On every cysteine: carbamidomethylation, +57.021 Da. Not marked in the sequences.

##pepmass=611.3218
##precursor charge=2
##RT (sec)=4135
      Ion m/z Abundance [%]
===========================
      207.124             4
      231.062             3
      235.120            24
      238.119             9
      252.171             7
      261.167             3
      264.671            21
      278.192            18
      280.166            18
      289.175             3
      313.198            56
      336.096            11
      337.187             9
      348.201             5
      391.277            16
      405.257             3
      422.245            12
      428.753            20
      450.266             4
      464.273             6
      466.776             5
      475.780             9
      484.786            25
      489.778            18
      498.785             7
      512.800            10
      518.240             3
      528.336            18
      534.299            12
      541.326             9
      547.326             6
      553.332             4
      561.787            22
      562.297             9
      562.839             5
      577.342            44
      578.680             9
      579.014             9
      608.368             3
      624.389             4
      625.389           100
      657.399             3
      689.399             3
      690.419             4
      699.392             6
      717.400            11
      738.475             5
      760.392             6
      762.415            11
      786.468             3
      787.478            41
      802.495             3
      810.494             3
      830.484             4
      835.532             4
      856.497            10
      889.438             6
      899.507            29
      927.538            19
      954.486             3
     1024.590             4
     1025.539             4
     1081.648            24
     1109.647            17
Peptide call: VPAS(ph)PLPGLER(+6) - 0.99
Modified residues: phosphorylation on S4 and a heavy SILAC label on R11
Molecular formula: C45[13C]6H87N14O18P
Precursor error: +2.4 ppm
Matched intensity: 29%
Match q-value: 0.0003
Protein match: Serine/threonine-protein kinase MARK2 (MARK2, Q7KZI7)
Assigned peaks: [(577.342, "y(5)"), (289.175, "y(5)(2+)"), (690.419, "y(6)"), (787.478, "y(7)"), (954.486, "y(8)"), (561.787, "y(10)(2+)"), (405.257, "y(3)-H2O"), (280.166, "y(5)-H2O(2+)"), (856.497, "y(8)-H3PO4"), (428.753, "y(8)-H3PO4(2+)"), (927.538, "y(9)-H3PO4"), (464.273, "y(9)-H3PO4(2+)"), (1024.590, "y(10)-H3PO4"), (512.800, "y(10)-H3PO4(2+)"), (337.187, "b(4)-H3PO4"), (547.326, "b(6)-H3PO4"), (336.096, "internal-PAS(ph)")]

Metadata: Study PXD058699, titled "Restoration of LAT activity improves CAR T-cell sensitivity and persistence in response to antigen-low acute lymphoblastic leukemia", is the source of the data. Organism(s): Homo sapiens. Experimental condition: strain: Jurkat (CD22BBz CAR clone) co-incubated with NALM6; material: cells; time: 15 min co-incubation; extract: phosphopeptides (TiO2 and Fe-NTA enrichment); fraction: high pH fraction 6. Peptides were generated by digestion with trypsin. Instrument and fragmentation method: Q Exactive HF-X, HCD.